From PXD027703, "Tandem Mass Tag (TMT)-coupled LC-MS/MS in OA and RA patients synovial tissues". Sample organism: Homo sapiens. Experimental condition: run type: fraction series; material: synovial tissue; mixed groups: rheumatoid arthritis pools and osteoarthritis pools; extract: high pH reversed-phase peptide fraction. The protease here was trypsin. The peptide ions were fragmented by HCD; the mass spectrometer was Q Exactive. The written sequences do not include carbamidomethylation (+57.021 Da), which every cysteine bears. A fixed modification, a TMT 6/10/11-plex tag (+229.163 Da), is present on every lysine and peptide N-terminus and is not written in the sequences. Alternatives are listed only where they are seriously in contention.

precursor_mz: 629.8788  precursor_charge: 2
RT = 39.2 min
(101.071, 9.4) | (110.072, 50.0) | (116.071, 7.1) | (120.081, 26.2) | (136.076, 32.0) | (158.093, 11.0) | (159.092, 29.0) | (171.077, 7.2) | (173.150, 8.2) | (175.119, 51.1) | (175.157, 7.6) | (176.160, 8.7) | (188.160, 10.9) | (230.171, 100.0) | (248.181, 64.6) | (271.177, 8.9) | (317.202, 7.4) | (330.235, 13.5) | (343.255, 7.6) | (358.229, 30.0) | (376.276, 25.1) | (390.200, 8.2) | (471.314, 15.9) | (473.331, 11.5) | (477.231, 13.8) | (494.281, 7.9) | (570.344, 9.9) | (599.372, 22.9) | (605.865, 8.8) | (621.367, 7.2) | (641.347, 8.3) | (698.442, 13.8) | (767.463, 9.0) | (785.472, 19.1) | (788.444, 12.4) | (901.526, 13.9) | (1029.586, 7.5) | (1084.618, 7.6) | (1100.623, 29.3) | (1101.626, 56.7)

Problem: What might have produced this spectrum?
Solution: QIQVSWLR
Probability: 99%
Other possibilities: n/a

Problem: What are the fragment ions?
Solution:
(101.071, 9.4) Q immonium | (110.072, 50.0) ? | (116.071, 7.1) ? | (120.081, 26.2) ? | (136.076, 32.0) ? | (158.093, 11.0) y1-NH3 | (159.092, 29.0) W immonium | (171.077, 7.2) ? | (173.150, 8.2) ? | (175.119, 51.1) y1 | (175.157, 7.6) ? | (176.160, 8.7) ? | (188.160, 10.9) ? | (230.171, 100.0) whole tag | (248.181, 64.6) ? | (271.177, 8.9) y2-NH3 | (317.202, 7.4) ? | (330.235, 13.5) a1 | (343.255, 7.6) ? | (358.229, 30.0) b1 | (376.276, 25.1) ? | (390.200, 8.2) ? | (471.314, 15.9) b2 | (473.331, 11.5) ? | (477.231, 13.8) ? | (494.281, 7.9) ? | (570.344, 9.9) ? | (599.372, 22.9) b3 | (605.865, 8.8) ? | (621.367, 7.2) precursor-NH3++ | (641.347, 8.3) ? | (698.442, 13.8) b4 | (767.463, 9.0) b5-H2O | (785.472, 19.1) b5 | (788.444, 12.4) y6 | (901.526, 13.9) y7 | (1029.586, 7.5) ? | (1084.618, 7.6) ? | (1100.623, 29.3) ? | (1101.626, 56.7) ?

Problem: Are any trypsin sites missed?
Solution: There are none.

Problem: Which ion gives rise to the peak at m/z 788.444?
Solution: m/z 788.444, ion y6, the last 6 residues (QVSWLR), charge 1+.